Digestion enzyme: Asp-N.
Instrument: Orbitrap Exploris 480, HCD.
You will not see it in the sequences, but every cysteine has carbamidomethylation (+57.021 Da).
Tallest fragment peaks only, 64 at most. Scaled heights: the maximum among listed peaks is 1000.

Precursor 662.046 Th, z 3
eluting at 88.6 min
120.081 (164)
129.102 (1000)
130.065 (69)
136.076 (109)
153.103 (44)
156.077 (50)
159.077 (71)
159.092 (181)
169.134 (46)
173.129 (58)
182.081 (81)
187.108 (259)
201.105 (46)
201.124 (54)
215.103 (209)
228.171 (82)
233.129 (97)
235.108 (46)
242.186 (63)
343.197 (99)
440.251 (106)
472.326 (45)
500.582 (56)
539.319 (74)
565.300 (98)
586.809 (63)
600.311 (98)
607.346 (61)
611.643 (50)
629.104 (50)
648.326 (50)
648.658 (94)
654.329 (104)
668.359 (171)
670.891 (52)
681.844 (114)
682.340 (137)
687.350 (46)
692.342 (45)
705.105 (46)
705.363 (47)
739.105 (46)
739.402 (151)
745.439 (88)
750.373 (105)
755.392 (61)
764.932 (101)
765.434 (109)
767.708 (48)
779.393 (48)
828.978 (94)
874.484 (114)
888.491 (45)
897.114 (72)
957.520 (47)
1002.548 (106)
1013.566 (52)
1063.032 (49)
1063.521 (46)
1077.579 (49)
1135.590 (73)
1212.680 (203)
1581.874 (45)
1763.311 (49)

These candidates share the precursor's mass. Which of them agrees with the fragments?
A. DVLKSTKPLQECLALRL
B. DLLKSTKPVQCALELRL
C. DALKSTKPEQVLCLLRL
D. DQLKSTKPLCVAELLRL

A
Matched b and y ions: 9 for A, 2 for B, 0 for C and 0 for D.

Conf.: 99%
Peak labels: y4+ = 472.326 | y6+ = 745.439 | y7+ = 874.484 | y8+ = 1002.548 | y10+ = 1212.680 | y11++ = 670.891 | y13++ = 764.932 | y14++ = 828.978 | b2+ = 215.103 | a2+ = 187.108 | y13++ iso1 = 765.434